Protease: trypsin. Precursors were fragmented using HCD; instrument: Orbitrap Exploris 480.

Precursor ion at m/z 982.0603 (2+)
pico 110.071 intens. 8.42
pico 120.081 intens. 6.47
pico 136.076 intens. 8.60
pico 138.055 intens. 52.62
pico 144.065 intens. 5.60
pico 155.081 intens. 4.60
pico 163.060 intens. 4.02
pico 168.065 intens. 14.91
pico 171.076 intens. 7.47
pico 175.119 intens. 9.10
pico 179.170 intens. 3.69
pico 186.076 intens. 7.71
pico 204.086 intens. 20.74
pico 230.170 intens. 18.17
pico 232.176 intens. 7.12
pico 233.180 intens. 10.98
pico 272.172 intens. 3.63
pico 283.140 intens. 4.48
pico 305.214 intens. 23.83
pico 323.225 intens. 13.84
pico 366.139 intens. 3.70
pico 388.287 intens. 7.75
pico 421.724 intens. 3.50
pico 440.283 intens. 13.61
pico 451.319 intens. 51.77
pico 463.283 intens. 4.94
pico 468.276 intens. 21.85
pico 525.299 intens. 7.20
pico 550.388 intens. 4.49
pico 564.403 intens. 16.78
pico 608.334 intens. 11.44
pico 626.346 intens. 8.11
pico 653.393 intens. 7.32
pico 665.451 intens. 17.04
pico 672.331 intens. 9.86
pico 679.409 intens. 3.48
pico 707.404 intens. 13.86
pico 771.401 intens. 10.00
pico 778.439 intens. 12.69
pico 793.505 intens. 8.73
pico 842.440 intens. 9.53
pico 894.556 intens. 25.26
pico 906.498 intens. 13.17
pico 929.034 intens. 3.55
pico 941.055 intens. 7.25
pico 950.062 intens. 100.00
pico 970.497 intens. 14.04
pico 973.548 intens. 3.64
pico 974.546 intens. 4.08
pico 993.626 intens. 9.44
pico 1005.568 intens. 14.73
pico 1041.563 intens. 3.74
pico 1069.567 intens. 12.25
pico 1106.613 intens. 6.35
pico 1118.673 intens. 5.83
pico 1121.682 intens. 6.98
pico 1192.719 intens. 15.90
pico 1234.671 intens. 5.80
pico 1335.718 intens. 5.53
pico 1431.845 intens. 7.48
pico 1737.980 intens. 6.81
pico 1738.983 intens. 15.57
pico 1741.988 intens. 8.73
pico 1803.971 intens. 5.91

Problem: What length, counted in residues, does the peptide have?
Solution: 12 residues.

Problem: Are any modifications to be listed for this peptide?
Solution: Yes, it is modified: a TMTpro tag on the N-terminus, oxidation on M3 and a TMTpro tag on K12.

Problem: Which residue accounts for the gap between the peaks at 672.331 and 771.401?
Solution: A residue mass of 99.068, that of valine (V), matches the observed gap of 99.070.

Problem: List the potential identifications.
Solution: [TMTpro]-YGM[Oxidation]VAQVTQTLK[TMTpro] (99%)

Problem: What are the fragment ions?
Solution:
parent-CH4SO^2 950.062
y1 451.319
y5 894.556
intact tag 305.214
b1 468.276
y3 665.451
y2 564.403
y8 1192.719
b7-CH4SO 1005.568
b6 970.497
b4-CH4SO 707.404
a1 440.283
b6-CH4SO 906.498
b5-CH4SO 778.439
b7 1069.567
b3-CH4SO 608.334
b4 771.401
b3 672.331
b5 842.440
y6 993.626
y4 793.505
Imm-Y 136.076
y11-CH4SO 1431.845
b2 525.299
y7 1121.682
b8-CH4SO 1106.613
b9-CH4SO 1234.671
b10-CH4SO 1335.718
parent-NH3^2 973.548

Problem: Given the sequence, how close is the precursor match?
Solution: m/z (calc) = 982.0625; error = -2.3 ppm.

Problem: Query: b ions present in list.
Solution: b1, b2, b3, b4, b5, b6 and b7.

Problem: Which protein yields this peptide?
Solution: Apolipoprotein B-100 (APOB, P04114), residues 276 to 287.

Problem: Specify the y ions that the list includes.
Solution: y1, y2, y3, y4, y5, y6, y7 and y8.